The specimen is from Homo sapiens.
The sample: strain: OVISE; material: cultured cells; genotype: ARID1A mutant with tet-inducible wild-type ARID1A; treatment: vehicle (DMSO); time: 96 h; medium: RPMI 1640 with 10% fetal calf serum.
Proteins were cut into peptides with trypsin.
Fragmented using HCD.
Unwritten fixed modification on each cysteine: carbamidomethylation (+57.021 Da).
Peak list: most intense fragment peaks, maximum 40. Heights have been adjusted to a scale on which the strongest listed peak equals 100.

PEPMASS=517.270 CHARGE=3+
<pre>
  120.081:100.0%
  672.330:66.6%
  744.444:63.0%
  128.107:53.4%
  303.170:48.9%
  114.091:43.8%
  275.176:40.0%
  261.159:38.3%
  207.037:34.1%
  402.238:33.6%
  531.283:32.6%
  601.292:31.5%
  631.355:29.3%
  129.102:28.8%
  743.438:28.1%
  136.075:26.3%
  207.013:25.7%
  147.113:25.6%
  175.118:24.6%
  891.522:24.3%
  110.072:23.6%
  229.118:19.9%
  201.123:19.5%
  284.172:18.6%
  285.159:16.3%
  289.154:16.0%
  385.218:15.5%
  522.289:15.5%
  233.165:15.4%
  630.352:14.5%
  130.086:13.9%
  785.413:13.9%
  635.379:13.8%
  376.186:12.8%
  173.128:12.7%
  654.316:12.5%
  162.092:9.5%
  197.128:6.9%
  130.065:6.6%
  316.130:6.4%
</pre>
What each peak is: 147.113 y1+ | 284.172 y2+ | 385.218 y3+ | 601.292 y5+ | 672.330 y6+ | 785.413 y7+ | 303.170 b2+ | 402.238 b3+ | 531.283 b4+ | 129.102 y1-H2O+ | 130.086 y1-NH3+ | 654.316 y6-H2O+ | 285.159 b2-H2O+ | 128.107 a1+ | 275.176 a2+ | 173.128 internal SI-CO | 201.123 internal SI | 229.118 internal VE | 376.186 internal FVE | 110.072 immonium H | 120.081 immonium F
Top candidate: (ac)-IFVEFSIASETHK
Chance of being right: 0.99
Mods: acetylation on the N-terminus; Monoisotopic mass: 1548.7824 Da; Backbone bonds with an ion: 9 of 12; Protein: Poly(U)-binding-splicing factor PUF60 (PUF60, Q9UHX1); Position in protein: 515-527; Protein's organism: Homo sapiens; Residues the ladder does not order: I1-F2, F5-S6, S9-E10